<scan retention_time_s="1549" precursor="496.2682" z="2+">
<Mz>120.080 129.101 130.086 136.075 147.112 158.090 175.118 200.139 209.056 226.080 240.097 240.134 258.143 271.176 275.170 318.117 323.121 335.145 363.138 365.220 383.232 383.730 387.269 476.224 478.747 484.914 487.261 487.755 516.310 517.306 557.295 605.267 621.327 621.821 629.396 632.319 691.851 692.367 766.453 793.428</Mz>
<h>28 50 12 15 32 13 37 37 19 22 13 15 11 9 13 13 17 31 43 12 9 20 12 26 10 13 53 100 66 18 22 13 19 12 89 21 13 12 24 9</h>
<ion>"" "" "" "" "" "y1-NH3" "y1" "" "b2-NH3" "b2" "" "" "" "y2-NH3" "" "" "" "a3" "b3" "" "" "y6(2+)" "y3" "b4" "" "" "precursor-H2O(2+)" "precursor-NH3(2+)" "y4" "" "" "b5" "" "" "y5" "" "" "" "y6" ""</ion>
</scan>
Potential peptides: {"QD[-18.0106]HLEVIR": 0.90}
Theoretical neutral mass: 990.5247 Da
Protein match: WD_REPEATS_REGION domain-containing protein (sec-31, G5EFY6)
Position in protein: 543-550
Organism: Caenorhabditis elegans
Observed mass: 990.522 Da
Order taken from the database: Q1-D2, V6-I7

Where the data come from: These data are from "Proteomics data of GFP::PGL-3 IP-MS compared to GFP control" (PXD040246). The sample was prepared from Caenorhabditis elegans. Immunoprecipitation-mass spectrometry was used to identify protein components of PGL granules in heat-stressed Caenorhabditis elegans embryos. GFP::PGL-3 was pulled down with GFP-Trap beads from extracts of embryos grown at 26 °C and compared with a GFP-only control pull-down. Recorded for this sample: material: embryos; treatment: heat stress (26 °C); extract: GFP-Trap immunoprecipitation. For digestion, trypsin was used. The fragmentation method was HCD, and the measurements were made on Orbitrap Exploris 480.